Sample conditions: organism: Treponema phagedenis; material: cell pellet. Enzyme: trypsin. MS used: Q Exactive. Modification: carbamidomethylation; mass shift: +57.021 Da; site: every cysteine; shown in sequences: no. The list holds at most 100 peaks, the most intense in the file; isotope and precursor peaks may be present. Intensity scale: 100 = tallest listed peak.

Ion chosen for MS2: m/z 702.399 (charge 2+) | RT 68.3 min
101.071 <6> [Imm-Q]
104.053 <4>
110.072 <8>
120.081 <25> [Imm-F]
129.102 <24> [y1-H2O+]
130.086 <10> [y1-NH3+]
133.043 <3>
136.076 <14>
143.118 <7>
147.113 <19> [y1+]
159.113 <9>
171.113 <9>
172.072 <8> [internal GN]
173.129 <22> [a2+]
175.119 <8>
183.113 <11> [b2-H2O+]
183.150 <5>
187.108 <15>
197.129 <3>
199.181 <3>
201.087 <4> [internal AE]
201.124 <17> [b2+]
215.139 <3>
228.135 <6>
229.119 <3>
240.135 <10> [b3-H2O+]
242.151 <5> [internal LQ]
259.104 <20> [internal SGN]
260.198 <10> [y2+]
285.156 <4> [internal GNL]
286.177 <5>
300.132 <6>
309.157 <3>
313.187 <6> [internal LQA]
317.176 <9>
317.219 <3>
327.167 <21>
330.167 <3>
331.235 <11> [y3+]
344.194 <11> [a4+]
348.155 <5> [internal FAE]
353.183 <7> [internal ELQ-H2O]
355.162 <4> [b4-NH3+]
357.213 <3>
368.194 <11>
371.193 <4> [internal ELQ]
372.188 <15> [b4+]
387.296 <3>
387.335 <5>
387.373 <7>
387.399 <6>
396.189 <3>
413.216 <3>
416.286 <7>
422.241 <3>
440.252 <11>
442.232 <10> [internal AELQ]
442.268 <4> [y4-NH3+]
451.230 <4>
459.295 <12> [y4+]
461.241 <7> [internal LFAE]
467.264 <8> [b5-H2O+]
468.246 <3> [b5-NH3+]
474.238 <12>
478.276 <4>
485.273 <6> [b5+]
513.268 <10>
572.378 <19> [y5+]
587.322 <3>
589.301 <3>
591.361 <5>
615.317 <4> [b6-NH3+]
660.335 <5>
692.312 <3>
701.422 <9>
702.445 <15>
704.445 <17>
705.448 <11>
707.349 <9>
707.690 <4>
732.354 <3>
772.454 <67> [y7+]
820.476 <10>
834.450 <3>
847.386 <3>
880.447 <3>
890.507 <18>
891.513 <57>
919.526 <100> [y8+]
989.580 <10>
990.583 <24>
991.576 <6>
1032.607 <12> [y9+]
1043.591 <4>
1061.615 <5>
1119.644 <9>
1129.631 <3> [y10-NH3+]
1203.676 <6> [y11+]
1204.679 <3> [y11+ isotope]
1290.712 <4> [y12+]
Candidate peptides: {"LSGNLFAELQAIK": 0.99}
Mods: none
Backbone bonds with an ion: 10 of 12
Residues whose order the peaks leave open: G3-N4, A7-E8
Further peaks fit a co-eluting peptide: LGGNAVADIIVFGR (2+, m/z 701.40): 171.113 is b2+; 175.119 is y1+; 228.135 is b3+; 413.216 is b5+; 478.276 is y4+; 591.361 is y5+; 704.445 is y6+; 890.507 is y8+; 989.580 is y9+